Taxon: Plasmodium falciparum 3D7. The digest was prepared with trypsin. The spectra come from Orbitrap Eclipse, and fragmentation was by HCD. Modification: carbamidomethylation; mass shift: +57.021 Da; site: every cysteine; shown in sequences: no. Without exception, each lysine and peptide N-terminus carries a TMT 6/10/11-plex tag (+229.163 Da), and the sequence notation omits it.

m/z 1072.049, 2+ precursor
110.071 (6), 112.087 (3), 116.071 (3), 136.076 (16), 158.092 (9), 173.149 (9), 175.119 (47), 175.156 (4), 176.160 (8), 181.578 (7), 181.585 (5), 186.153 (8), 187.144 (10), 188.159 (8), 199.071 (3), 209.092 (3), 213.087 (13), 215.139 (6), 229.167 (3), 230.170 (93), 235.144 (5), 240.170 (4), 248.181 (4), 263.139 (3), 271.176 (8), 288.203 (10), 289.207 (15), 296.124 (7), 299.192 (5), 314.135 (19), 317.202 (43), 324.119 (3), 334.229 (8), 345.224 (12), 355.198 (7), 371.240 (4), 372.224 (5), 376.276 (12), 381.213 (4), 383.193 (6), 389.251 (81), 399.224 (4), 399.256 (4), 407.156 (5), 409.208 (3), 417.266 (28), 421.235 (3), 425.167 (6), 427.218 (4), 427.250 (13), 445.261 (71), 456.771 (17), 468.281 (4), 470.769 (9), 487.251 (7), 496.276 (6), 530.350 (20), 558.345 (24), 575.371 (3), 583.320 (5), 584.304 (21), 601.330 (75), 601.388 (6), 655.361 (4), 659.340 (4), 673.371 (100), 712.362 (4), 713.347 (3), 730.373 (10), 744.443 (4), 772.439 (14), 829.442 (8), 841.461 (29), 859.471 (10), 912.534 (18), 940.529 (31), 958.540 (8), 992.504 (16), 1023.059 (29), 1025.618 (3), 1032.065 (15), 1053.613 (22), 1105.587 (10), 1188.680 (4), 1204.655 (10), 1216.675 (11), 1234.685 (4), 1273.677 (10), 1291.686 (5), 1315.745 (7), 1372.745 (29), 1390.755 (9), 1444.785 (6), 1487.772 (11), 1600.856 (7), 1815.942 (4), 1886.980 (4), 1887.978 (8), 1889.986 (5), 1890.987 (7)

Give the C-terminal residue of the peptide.
Residue: arginine (R).

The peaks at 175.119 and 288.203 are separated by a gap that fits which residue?
Difference 113.084, in line with leucine or isoleucine (L/I) (residue mass 113.084).

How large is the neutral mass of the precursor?
2142.083 Da. Working: subtract the proton mass 1.00728 from the m/z, then multiply by 2.

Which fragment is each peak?
mz,ion
175.12,y1+ +R
288.20,y2+ +L
389.25,y3+ +T
601.33,y5+ +PD
730.37,y6+ +E
829.44,y7+ +V
992.50,y8+ +Y
1105.59,y9+ +I
1204.66,y10+ +V
317.20,b1+ +S
445.26,b2+ +Q
558.35,b3+ +I
673.37,b4+ +D
772.44,b5+ +V
158.09,y1-NH3+
271.18,y2-NH3+
371.24,y3-H2O+
372.22,y3-NH3+
487.25,y4-NH3+
583.32,y5-H2O+
584.30,y5-NH3+
712.36,y6-H2O+
713.35,y6-NH3+
1273.68,y11-H3PO4+
1372.75,y12-H3PO4+
1487.77,y13-H3PO4+
1600.86,y14-H3PO4+
427.25,b2-H2O+
655.36,b4-H2O+
841.46,b6-H3PO4+
940.53,b7-H3PO4+
1053.61,b8-H3PO4+
1216.68,b9-H3PO4+
1315.75,b10-H3PO4+
1444.79,b11-H3PO4+
289.21,a1+
417.27,a2+
530.35,a3+
744.44,a5+
1023.06,precursor-H3PO4++
187.14,TL-CO internal
213.09,PD internal
215.14,TL internal
235.14,YV-CO internal
263.14,YV internal
296.12,PDT-H2O internal
314.14,PDT internal
427.22,PDTL internal
112.09,imm. R-NH3
136.08,imm. Y
230.17,intact tag

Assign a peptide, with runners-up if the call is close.
1) SQIDVS[Phospho]VIYVEPDTLR 0.99

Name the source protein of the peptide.
40S ribosomal protein S17, putative (PF3D7_1242700, Q8I502), residues 89 to 104.